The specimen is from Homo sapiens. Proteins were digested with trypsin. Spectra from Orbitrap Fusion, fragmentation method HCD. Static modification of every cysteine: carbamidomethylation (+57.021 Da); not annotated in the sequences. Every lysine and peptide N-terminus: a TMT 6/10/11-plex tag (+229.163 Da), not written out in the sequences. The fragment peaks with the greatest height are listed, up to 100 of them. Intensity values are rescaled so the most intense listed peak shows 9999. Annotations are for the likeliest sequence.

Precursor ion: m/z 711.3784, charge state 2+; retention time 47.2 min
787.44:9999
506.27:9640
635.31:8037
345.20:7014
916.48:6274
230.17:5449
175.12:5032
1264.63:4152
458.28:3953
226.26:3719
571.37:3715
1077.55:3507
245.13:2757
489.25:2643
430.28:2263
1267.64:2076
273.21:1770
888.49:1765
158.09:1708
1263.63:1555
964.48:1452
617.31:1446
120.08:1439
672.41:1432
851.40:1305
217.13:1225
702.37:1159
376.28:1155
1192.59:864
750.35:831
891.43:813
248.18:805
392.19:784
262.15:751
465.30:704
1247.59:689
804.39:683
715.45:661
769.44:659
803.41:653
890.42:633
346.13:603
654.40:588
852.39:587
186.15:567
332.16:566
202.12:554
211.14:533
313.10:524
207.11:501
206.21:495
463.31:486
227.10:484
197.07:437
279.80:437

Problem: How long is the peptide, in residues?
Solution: Peptide length = 10 residues.

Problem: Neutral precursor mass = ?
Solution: Evaluating 2 × (m/z − 1.00728) gives 1420.742 Da.

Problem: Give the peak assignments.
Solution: 175.12: y_1+ | 262.15: y_2+ | 506.27: y_4+ | 635.31: y_5+ | 851.40: y_7+ | 964.48: y_8+ | 1077.55: y_9+ | 345.20: b_1+ | 458.28: b_2+ | 571.37: b_3+ | 672.41: b_4+ | 787.44: b_5+ | 916.48: b_6+ | 158.09: y_1-NH3+ | 245.13: y_2-NH3+ | 392.19: y_3-NH3+ | 489.25: y_4-NH3+ | 617.31: y_5-H2O+ | 654.40: b_4-H2O+ | 769.44: b_5-H2O+ | 430.28: a_2+ | 888.49: a_6+ | 702.37: parent-H2O++ | 227.10: int(EP) | 332.16: int(PFS) | 120.08: immonium F | 230.17: tag ion

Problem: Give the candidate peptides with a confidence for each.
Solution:
  DLLTDEPFSR 0.99

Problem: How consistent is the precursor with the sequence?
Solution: m/z calculated: 711.3773. Resulting error: +1.5 ppm.